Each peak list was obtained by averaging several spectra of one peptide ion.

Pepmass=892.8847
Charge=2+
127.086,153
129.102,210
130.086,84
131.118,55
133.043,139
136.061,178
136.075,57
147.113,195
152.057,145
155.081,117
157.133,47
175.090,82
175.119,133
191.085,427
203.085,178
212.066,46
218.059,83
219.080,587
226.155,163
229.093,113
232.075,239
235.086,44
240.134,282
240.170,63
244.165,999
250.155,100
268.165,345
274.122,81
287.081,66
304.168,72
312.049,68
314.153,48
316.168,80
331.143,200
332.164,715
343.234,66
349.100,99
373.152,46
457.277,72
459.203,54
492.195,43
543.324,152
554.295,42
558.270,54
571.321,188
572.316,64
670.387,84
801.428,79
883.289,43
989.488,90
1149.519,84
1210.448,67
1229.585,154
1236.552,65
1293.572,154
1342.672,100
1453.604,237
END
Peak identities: y(1) = 147.113, y(2) = 244.165, y(3) = 343.234, y(4) = 457.277, y(5) = 571.321, y(6) = 670.387, y(7) = 801.428, y(9) = 989.488, y(10) = 1149.519, y(11) = 1236.552, y(12) = 1293.572, y(13) = 1453.604, b(2) = 219.080, b(3) = 332.164, b(4) = 492.195, y(1)-H2O = 129.102, y(1)-NH3 = 130.086, y(2)-H2O = 226.155, y(5)-NH3 = 554.295, b(2)-CH4SO = 155.081, b(3)-CH4SO = 268.165, b(3)-H2O = 314.153, a(2) = 191.085, a(3) = 304.168, internal C(+57.02)G = 218.059, internal NN = 229.093, internal IC(+57.02) = 274.122, internal IC(+57.02)G = 331.143, internal C(+57.02)GM = 349.100, internal MVNN = 459.203, C(cam) immonium = 133.043, y(5) 13C = 572.316
Best hit: M(+15.99)AIC(+57.02)GSC(+57.02)GMMVNNVPK
Match confidence: 99%
Elemental formula: C70H121N21O23S5
Intensity explained: 70%
Protein match: Fumarate reductase iron-sulfur subunit (frdB, P0AC47)

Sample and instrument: The origin of the sample is Escherichia coli. Fragmented using HCD.